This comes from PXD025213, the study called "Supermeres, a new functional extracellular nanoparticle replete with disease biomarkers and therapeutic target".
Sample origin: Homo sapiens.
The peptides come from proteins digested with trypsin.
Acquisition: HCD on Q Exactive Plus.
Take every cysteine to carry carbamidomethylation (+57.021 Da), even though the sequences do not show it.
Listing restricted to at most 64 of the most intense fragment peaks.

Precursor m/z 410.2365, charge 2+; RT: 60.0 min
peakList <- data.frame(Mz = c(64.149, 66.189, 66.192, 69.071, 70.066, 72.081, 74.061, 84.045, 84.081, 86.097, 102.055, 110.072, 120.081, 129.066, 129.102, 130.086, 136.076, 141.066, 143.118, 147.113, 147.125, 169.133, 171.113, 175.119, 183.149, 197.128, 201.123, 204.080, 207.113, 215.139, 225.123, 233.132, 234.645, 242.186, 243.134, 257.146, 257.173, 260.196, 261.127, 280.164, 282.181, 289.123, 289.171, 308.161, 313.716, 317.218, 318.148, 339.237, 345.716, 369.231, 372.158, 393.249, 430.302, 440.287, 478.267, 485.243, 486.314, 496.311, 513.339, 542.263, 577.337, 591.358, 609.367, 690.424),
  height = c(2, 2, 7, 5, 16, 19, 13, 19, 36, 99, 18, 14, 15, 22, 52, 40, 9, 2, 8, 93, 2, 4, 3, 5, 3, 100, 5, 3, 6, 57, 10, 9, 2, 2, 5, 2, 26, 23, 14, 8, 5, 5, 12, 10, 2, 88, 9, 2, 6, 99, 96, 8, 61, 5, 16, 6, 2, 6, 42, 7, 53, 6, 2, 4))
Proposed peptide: EIM[Oxidation]LGLK (0.99)
PTMs: oxidation on M3; Molecular formula: C36H66N8O11S; Calculated mass: 818.4572 Da; Error: +1.5 ppm; Cleavages seen: 6 of 6; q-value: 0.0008; Protein match: Glutamine--fructose-6-phosphate aminotransferase [isomerizing] 1 (GFPT1, Q06210); Location: 523-529; Order not shown by the fragments: none
Assigned peaks:
* 86.097 = Imm-L/I
* 372.158 = b3-H2O+
* 147.113 = y1+
* 317.218 = y3+
* 430.302 = y4+
* 215.139 = a2+
* 577.337 = y5+
* 129.102 = y1-H2O+
* 513.339 = y5-CH4SO+
* 130.086 = y1-NH3+
* 84.081 = Imm-K-NH3
* 257.173 = y5-CH4SO++
* 260.196 = y2+
* 84.045 = Imm-E-H2O
* 102.055 = a1+
* 261.127 = int IM[Oxidation]
* 289.171 = y5++
* 225.123 = b2-H2O+
* 318.148 = int M[Oxidation]LG
* 233.132 = int IM[Oxidation]-CO
* 143.118 = int LG-CO
* 542.263 = b5-H2O+
* 485.243 = b4-H2O+
* 345.716 = y6++
* 243.134 = b2+
* 690.424 = y6+
* 171.113 = int LG
* 242.186 = y2-H2O+
* 313.716 = y6-CH4SO++